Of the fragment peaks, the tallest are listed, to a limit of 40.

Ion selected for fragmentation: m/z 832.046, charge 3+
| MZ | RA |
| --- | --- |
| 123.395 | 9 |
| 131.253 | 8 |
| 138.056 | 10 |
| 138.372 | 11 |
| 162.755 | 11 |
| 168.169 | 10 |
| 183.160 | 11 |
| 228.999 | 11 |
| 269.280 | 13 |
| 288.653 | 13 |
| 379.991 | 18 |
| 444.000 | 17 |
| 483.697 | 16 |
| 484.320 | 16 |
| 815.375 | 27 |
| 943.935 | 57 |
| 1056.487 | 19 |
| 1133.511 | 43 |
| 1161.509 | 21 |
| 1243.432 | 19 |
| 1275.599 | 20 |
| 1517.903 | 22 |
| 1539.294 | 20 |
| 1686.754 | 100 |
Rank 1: EVYSESIGPEEIHSTSNETETR (low, 60%)
Precursor neutral mass: 2493.116 Da
Marked peaks: 1161.51 (y10); 815.38 (y14^2); 1686.75 (y15 +G); 943.94 (y17^2 +SI); 1133.51 (y20^2 +YSE)

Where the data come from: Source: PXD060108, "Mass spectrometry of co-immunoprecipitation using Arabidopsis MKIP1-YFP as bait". This one is from Arabidopsis thaliana. Soluble leaf proteins immunoprecipitated with anti-YFP µMACS beads; TCA precipitation, microwave trypsin digestion, optional Phoenix cleanup; nanoAcquity C18 90-min gradient, Q Exactive DDA top12 HCD; MaxQuant. Sample conditions: strain: Col-0; extract: anti-YFP co-immunoprecipitate. The protease here was trypsin. The instrument was Q Exactive. Fragments with a clear isotope pattern were recalculated as singly charged ions.